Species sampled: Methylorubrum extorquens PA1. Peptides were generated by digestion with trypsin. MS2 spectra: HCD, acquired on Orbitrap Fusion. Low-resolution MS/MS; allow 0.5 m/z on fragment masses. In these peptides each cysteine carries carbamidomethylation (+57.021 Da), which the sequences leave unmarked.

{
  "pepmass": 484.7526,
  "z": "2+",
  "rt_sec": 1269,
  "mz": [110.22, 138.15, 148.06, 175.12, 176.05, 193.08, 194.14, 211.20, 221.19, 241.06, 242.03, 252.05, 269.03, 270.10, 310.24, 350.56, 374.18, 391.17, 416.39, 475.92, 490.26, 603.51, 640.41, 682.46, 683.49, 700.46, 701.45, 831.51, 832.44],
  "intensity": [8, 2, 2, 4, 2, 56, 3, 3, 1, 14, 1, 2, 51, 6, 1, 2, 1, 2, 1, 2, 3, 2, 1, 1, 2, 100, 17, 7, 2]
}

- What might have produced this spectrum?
  1) HMPLVSER (prob. 0.99)

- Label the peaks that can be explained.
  {"y(6)": 700.46, "b(2)": 269.03, "y(6) 13C": 701.45, "a(2)": 241.06, "y(7)": 831.51, "y(1)": 175.12, "y(4)": 490.26, "y(6) 2+": 350.56, "b(2)-NH3": 252.05, "y(3)": 391.17, "y(7) 13C": 832.44}

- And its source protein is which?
  Uncharacterized protein (TK0001_3166, A0A2N9AR11), residues 25 to 32 (other genes whose proteins hold it: 1).

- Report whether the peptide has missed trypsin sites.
  No site was missed.

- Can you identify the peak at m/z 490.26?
  The peak at m/z 490.26 is the ion y(4), which here means the last 4 residues (VSER), charge 1+.